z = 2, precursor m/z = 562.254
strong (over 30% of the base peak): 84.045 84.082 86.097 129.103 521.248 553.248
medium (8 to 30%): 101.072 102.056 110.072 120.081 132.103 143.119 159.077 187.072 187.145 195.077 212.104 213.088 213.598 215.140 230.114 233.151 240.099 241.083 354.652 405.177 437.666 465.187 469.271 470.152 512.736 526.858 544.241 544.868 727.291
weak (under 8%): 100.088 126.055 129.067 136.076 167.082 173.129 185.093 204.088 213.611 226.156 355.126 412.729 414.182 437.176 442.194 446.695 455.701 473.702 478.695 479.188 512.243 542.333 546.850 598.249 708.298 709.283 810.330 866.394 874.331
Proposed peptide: QEDDKQM[Oxidation]TL - 0.90
PTMs: oxidation on M7
Molecular formula: C44H74N12O20S
Calculated monoisotopic mass: 1122.4863 Da
Share of listed intensity explained: 47%
Bonds covered: 3 of 8
From protein: Midasin (MDN1, Q9NU22)
Position in protein: 3856-3864
Observed mass: 1122.493 Da
Stretches of unproven order: Q1-E2, D3-M7
Peak annotations: y1 = 132.10, y2 = 233.15, y7 = 866.39, y2-H2O = 215.14, b2-H2O = 240.10, b2-NH3 = 241.08, b3-H2O = 355.13, b4-H2O = 470.15, b5-H2O = 598.25, b6-NH3 = 727.29, b7-NH3 = 874.33, b7-H2O 2+ = 437.18, b7-NH3 2+ = 437.67, a1 = 101.07, a2 = 230.11, precursor-H2O 2+ = 553.25, immonium E-H2O = 84.05, immonium K-NH3 = 84.08, immonium L/I = 86.10, immonium E = 102.06

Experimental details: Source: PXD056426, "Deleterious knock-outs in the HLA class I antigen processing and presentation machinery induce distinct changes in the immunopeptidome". Organism(s): Homo sapiens. Sample conditions: strain: HAP1; material: cultured cells; extract: HLA class I immunopeptides (W6/32 immunoprecipitation). Was there a digestion step? No, the peptides were measured without protease treatment. Run on Q Exactive HF, fragmented with HCD.